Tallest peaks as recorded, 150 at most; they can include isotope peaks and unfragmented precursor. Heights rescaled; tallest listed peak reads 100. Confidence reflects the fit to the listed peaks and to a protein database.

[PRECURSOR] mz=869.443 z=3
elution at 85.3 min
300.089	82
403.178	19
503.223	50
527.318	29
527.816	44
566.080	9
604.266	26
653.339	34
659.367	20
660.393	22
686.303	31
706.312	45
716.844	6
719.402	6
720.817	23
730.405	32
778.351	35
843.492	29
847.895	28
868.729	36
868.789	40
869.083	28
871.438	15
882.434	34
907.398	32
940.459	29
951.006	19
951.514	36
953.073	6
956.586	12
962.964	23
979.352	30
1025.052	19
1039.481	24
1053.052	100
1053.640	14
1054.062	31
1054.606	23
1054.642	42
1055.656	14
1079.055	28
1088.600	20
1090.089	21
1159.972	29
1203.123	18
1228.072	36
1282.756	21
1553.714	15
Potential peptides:
#1 DSDLAGFNSDRFDIPLLAEELLR, 90%
Modified residues: none
Molecular formula: C115H180N30O39
Calculated monoisotopic mass: 2605.3024 Da
Cleavages seen: 8 of 22
Protein: Exonuclease, RNase T and DNA polymerase III (Fjoh_4987, A5F9Y6)
Species: Flavobacterium johnsoniae
Observed mass: 2605.307 Da
Stretches of unproven order: D1-A5, G6-F7, N8-D13, E19-R23
Peak assignments: y_9++ 527.318, y_5 659.367, b_7 706.312, b_13++ 720.817, y_6 730.405, y_7 843.492, y_16++ 951.006, y_16++ iso1 951.514, y_8 956.586, y_18++ 1053.052, y_9 1053.640, b_14 1553.714

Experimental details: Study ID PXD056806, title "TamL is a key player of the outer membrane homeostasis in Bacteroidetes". The sample material stems from Flavobacterium johnsoniae. Sample conditions: medium: CYE medium. Peptides were produced with trypsin as the protease. Note that the instrument was timsTOF Pro.